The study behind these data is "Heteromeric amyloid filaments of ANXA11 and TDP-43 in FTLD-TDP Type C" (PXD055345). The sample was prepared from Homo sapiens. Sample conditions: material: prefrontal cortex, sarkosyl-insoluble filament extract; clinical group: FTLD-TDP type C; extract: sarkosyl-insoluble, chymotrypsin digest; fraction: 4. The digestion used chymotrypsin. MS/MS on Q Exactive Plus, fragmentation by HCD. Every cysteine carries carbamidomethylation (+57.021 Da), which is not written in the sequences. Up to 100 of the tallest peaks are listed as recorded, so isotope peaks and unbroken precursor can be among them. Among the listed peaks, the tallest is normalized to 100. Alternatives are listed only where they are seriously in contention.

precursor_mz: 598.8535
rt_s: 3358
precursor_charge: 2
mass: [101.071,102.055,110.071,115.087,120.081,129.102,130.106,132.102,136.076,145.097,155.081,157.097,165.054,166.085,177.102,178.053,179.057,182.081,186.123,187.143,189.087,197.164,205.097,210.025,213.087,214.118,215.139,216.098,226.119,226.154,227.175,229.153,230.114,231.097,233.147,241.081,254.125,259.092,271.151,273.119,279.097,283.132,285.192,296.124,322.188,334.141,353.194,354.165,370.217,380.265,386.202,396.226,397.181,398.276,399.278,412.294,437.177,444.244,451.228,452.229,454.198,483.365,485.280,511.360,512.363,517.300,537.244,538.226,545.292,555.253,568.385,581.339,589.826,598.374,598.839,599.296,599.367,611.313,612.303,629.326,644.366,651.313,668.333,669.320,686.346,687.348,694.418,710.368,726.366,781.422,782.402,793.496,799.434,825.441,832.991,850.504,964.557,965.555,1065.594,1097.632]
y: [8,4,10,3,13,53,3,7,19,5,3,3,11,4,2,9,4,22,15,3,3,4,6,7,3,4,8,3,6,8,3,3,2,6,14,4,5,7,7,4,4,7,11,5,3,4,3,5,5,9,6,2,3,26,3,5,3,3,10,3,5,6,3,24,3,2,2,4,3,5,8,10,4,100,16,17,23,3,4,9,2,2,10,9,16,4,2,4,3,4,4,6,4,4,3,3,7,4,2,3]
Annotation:
* 132.102 = y(1)
* 233.147 = y(2)
* 629.326 = y(6)
* 686.346 = y(7)
* 799.434 = y(8)
* 1097.632 = y(11)
* 157.097 = b(2)
* 285.192 = b(3)
* 398.276 = b(4)
* 511.360 = b(5)
* 568.385 = b(6)
* 793.496 = b(8)
* 964.557 = b(10)
* 215.139 = y(2)-H2O
* 386.202 = y(4)-H2O
* 611.313 = y(6)-H2O
* 612.303 = y(6)-NH3
* 668.333 = y(7)-H2O
* 669.320 = y(7)-NH3
* 781.422 = y(8)-H2O
* 782.402 = y(8)-NH3
* 380.265 = b(4)-H2O
* 129.102 = a(2)
* 483.365 = a(5)
* 155.081 = int GP
* 186.123 = int GK
* 216.098 = int NT
* 226.119 = int PQ
* 227.175 = int IL
* 273.119 = int GNT
* 396.226 = int LGPQ
* 397.181 = int PQGN
* 412.294 = int GKIL
* 101.071 = Imm-Q
* 130.106 = a(2) 13C
* 399.278 = b(4) 13C
* 512.363 = b(5) 13C
* 687.348 = y(7) 13C
* 965.555 = b(10) 13C
Match: VGKILGPQGNTI
Match probability: 0.99
Also possible: none close
Mods: none; Precursor error: -0.0 ppm; Explained intensity: 42%; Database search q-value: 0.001; From protein: KH domain-containing, RNA-binding, signal transduction-associated protein 1 (KHDRBS1, Q07666); Location: 173-184; Protein's organism: Homo sapiens; Observed mass: 1195.692 Da; Residues the ladder does not order: P7-Q8, G9-N10